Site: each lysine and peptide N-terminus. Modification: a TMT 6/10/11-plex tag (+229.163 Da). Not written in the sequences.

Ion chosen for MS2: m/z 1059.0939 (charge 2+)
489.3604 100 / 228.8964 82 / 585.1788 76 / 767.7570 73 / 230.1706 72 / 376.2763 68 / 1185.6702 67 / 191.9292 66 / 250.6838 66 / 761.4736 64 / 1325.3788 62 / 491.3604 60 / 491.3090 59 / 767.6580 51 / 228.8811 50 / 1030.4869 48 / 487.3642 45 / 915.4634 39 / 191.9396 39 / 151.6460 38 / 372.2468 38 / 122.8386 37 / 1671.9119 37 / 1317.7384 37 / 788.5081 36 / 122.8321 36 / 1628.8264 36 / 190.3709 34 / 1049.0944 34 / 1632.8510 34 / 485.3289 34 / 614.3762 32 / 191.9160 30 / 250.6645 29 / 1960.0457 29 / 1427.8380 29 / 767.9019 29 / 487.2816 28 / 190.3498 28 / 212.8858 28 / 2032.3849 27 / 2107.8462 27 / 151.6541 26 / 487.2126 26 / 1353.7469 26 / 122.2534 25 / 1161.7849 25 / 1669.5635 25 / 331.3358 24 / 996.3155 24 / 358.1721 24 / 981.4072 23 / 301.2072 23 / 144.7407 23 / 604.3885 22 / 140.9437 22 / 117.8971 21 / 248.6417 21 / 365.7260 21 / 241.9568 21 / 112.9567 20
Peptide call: AAIEGEDDVTVLADLK
Confidence in the match: almost certain, 99%
Calculated monoisotopic mass: 2116.1669 Da | Residues the ladder does not order: G5-E6, V9-V11, L12-A13
Marked peaks:
mz,ion
489.3604,y2
230.1706,cleaved tag
376.2763,y1
1030.4869,b8
915.4634,b7
372.2468,b2
1317.7384,y10
788.5081,y5
1628.8264,b14
1632.8510,y13
485.3289,b3
614.3762,b4
301.2072,b1
604.3885,y3

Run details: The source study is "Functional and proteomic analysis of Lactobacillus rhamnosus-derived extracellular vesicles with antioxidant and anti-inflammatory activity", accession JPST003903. Taxonomy: Lacticaseibacillus rhamnosus. Conditions of this sample: strain: BS-Pro-8 (KCTC 15876BP); material: bacterial vesicles (extracellular vesicles and cell-derived vesicles, pooled); method: TMT 6-plex, nano-LC C18, Orbitrap Exploris 480; tmt channels: extracellular vesicles and cell-derived vesicles. Cleaved with trypsin. These are HCD spectra.